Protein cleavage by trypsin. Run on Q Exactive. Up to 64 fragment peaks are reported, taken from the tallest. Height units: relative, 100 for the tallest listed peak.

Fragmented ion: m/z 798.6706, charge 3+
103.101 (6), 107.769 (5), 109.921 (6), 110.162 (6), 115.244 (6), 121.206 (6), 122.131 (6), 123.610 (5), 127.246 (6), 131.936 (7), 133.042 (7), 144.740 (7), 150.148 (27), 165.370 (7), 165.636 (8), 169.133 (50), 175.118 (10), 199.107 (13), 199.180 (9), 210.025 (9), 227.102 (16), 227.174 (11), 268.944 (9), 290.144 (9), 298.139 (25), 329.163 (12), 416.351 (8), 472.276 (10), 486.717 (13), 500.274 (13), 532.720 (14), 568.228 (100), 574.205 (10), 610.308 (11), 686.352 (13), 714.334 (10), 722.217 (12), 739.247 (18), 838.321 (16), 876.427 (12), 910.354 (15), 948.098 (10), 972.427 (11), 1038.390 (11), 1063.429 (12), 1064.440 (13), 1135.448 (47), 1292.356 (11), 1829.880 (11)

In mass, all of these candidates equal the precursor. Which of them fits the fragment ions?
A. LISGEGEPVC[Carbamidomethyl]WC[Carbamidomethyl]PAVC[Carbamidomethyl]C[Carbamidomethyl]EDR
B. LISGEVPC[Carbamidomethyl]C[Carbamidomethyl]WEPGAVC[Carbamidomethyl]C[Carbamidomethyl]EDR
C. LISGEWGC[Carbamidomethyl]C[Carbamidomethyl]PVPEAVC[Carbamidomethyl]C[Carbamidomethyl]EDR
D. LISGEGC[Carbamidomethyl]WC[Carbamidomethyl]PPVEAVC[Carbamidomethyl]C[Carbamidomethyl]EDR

Result: C, LISGEWGC[Carbamidomethyl]C[Carbamidomethyl]PVPEAVC[Carbamidomethyl]C[Carbamidomethyl]EDR. b and y ions matched to peaks: 6 for A, 7 for B, 11 for C and 8 for D.

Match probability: 99%
What each peak is:
- imm. C(cam), 133.04
- y1, 175.12
- internal-PE-CO, 199.11
- a2, 199.18
- internal-PE, 227.10
- b2, 227.17
- y2, 290.14
- internal-PEA, 298.14
- a5, 472.28
- b5, 500.27
- y9++, 568.23
- b6, 686.35
- y5-NH3, 722.22
- y5, 739.25
- y6, 838.32
- y8, 1038.39
- b9, 1063.43
- b9 M+1, 1064.44
- y9, 1135.45